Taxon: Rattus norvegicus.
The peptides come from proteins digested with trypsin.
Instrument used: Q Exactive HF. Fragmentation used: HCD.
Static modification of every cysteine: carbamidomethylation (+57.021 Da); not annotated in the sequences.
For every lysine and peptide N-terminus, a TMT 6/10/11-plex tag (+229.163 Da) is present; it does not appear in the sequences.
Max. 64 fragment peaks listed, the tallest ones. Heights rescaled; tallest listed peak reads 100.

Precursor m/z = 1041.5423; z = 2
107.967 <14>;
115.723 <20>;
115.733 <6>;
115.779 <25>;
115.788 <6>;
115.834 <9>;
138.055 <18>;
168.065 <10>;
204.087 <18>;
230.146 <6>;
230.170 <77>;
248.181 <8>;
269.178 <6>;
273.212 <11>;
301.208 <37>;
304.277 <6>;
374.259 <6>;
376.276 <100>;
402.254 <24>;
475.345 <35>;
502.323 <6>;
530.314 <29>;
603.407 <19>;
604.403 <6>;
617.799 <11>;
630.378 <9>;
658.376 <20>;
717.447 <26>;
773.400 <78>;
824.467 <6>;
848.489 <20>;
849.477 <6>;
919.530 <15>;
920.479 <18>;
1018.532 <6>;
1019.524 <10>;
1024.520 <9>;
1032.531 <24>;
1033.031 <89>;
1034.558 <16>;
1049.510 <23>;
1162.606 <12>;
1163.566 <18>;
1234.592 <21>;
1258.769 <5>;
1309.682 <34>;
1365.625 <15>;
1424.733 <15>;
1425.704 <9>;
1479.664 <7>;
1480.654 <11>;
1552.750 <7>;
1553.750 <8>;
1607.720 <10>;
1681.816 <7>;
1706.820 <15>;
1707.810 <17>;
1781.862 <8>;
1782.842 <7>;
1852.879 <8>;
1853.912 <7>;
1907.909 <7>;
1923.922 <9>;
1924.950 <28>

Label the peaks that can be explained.
mz,ion
230.17,whole tag
273.21,a1
301.21,b1
374.26,a2
376.28,y1
402.25,b2
475.35,y2
502.32,a3
530.31,b3
603.41,y3
630.38,a4
658.38,b4
717.45,y4
773.40,b5
848.49,y5
919.53,y6
920.48,b6
1032.53,parent-18^2
1033.03,parent-17^2
1049.51,b7
1162.61,y8
1163.57,b8
1234.59,b9
1309.68,y9
1365.63,b10
1479.66,b11
1552.75,y11
1553.75,y11 M+1
1607.72,b12
1706.82,b13
1707.81,b13 M+1
1781.86,y13

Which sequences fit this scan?
ATQQDFENAMNQVK [99%]

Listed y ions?
y1, y2, y3, y4, y5, y6, y8, y9, y11 and y13.

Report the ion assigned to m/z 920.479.
Ion: b6. m/z: 920.479. Corresponds to the first 6 residues (ATQQDF), charge 1+.

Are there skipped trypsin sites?
None.